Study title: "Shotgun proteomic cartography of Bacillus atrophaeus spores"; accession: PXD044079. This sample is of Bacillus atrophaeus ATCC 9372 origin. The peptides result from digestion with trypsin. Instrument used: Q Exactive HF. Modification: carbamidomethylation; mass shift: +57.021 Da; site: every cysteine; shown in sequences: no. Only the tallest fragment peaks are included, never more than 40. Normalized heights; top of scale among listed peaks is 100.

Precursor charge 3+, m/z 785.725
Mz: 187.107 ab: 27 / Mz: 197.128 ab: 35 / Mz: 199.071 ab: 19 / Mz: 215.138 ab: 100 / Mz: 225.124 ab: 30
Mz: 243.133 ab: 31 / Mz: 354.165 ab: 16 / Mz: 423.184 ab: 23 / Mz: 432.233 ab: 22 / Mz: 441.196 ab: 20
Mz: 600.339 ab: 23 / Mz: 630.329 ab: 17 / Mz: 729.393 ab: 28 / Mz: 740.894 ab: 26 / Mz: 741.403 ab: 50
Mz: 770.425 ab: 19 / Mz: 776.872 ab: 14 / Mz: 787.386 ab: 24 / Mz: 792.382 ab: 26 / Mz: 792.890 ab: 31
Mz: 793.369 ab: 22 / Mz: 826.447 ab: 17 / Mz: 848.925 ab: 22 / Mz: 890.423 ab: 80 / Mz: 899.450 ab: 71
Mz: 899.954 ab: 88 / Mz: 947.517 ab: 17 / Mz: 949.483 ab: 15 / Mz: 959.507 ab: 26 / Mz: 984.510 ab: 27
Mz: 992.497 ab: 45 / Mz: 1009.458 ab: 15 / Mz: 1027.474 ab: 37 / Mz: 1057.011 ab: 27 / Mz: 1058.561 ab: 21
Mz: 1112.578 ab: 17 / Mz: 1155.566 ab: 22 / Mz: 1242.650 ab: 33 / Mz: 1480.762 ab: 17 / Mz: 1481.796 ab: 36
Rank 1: ELESVTIEDALKHPNWSMGAK
Chance of being right: 0.90
Not ruled out: -
Elemental formula: C103H163N27O34S
Matched intensity: 57%
Protein: 1-deoxy-D-xylulose 5-phosphate reductoisomerase (dxr, A0ABM5LWK5)
Species: Bacillus atrophaeus
Assigned peaks: internal SV at 187.11; a2+ at 215.14; b2-H2O+ at 225.12; b2+ at 243.13; b3-H2O+ at 354.17; b4-H2O+ at 441.20; y14++ at 792.38; y14++ M+1 at 792.89; y7+ at 793.37; y15++ at 848.93; y8+ at 890.42; y16++ at 899.45; y16++ M+1 at 899.95; y18++ at 992.50; y9-H2O+ at 1009.46; y9+ at 1027.47; y19++ at 1057.01; y10+ at 1155.57
Probable second peptide in the scan: RFQPIQVDQPSVDESVQILR (3+, m/z 785.42): b3+ at 432.23; b6+ at 770.43; y8+ at 959.51; b9+ at 1112.58